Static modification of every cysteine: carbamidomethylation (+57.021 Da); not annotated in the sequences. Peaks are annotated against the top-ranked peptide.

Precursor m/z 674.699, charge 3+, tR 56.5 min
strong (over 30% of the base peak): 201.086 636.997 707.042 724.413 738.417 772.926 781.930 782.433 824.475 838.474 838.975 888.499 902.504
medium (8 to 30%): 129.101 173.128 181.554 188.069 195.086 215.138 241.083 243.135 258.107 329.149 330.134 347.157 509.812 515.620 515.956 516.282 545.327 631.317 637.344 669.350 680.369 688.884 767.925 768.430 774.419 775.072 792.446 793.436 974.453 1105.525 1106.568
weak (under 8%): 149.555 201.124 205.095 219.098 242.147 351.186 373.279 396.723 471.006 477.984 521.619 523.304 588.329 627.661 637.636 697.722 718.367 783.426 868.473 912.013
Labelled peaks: 219.098 y2 +EA, 347.157 y3 +Q, 195.086 b2 +GH, 351.186 b3 +R, 792.446 b7, 396.723 b7++, 523.304 b9++ +PR, 688.884 b12++ +FPS, 738.417 b13++ +V, 781.930 b14++ +S, 838.474 b15++ +L, 902.504 b16++ +Q, 201.086 y2-H2O, 329.149 y3-H2O, 330.134 y3-NH3, 588.329 b10-NH3++, 680.369 b12-NH3++, 772.926 b14-H2O++, 782.433 b14++ iso1, 838.975 b15++ iso1
Peptide: GHRQLSLPRFPSVSLQEA
Probability: 99%
Calculated monoisotopic mass: 2021.0807 Da | Matched intensity: 51% | Cleavages seen: 9 of 17 | From protein: Proline-rich protein 4 (PRR4, Q16378) | Taxon: Homo sapiens | Observed mass: 2021.075 Da | Order not shown by the fragments: G1-H2, Q4-L7, P8-R9, F10-S12, E17-A18

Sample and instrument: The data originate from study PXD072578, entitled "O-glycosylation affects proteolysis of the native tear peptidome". The sample was taken from Homo sapiens. The sample: material: tear fluid; extract: endogenous peptides (10 kDa filtrate). No enzymatic digestion preceded the measurement of these peptides. Fragmentation: HCD; instrument: Orbitrap Eclipse.